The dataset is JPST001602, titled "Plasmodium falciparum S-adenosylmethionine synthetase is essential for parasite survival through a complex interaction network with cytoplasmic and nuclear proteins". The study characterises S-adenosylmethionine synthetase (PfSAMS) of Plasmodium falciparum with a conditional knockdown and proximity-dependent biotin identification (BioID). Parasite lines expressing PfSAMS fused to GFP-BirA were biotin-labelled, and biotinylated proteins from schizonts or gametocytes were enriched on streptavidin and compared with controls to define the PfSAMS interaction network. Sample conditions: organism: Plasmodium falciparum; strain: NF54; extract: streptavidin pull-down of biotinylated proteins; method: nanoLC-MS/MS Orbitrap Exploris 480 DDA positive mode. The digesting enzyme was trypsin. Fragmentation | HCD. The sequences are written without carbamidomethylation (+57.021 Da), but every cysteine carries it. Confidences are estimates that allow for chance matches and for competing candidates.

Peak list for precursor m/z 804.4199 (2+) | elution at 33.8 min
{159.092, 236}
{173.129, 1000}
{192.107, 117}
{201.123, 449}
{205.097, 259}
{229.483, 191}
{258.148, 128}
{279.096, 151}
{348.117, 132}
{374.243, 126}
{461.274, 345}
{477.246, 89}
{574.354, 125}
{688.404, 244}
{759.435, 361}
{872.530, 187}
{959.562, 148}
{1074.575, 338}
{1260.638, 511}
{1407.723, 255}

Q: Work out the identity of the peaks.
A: {"374.24": "y3", "461.27": "y4", "574.35": "y5", "688.40": "y6", "759.44": "y7", "872.53": "y8", "959.56": "y9", "1074.58": "y10", "1260.64": "y12", "1407.72": "y13", "201.12": "b2", "258.15": "y2-NH3", "173.13": "a2", "205.10": "FG internal"}

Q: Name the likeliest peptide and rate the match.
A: SIFGEDSLANLSVQK, 99%

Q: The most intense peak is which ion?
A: The peak at m/z 173.129 is assigned to a2, which represents the first 2 residues (SI), charge 1+, minus CO.

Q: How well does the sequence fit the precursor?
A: +3.1 ppm, based on a calculated m/z of 804.4174.

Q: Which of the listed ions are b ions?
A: b2.

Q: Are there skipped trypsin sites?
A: None were missed.